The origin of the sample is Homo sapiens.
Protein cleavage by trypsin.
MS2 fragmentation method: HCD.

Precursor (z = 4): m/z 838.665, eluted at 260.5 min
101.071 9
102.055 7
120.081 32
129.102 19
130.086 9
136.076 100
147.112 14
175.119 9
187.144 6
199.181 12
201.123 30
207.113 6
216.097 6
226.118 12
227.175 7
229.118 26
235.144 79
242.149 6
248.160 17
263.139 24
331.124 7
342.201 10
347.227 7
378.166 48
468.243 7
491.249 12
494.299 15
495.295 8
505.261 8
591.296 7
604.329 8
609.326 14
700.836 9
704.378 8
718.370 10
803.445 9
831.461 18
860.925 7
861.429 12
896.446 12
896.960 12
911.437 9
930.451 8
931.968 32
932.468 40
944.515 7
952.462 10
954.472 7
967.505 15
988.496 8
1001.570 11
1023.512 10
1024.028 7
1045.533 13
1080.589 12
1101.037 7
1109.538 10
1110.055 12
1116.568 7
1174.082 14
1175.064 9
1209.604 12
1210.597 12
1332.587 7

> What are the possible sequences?
YVDLLDNTAEQNIAAFLKENHDIDDFVTK, 99%

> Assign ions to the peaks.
{"y1": 147.11, "y2": 248.16, "y3": 347.23, "y4": 494.30, "y5": 609.33, "y8": 952.46, "y11": 1332.59, "y14(2+)": 860.93, "y15(2+)": 896.45, "y16(2+)": 931.97, "y17(2+)": 988.50, "y18(2+)": 1045.53, "y20(2+)": 1174.08, "y21(2+)": 1209.60, "y25(3+)": 954.47, "b2": 263.14, "b3": 378.17, "b4": 491.25, "b5": 604.33, "y1-H2O": 129.10, "y1-NH3": 130.09, "y19-NH3(2+)": 1101.04, "a2": 235.14, "LL-CO internal": 199.18, "VT internal": 201.12, "NT internal": 216.10, "LL internal": 227.18, "DL internal": 229.12, "DNT internal": 331.12, "DLL internal": 342.20, "Imm-Q": 101.07, "Imm-E": 102.06, "Imm-F": 120.08, "Imm-Y": 136.08, "y14(2+) iso1": 861.43, "y16(2+) iso1": 932.47}

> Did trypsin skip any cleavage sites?
The missed-cleavage count is 1, with no cut after K18.

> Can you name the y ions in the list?
y1, y2, y3, y4, y5, y8, y11, y14, y15, y16, y17, y18, y20, y21 and y25.

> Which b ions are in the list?
b2, b3, b4 and b5.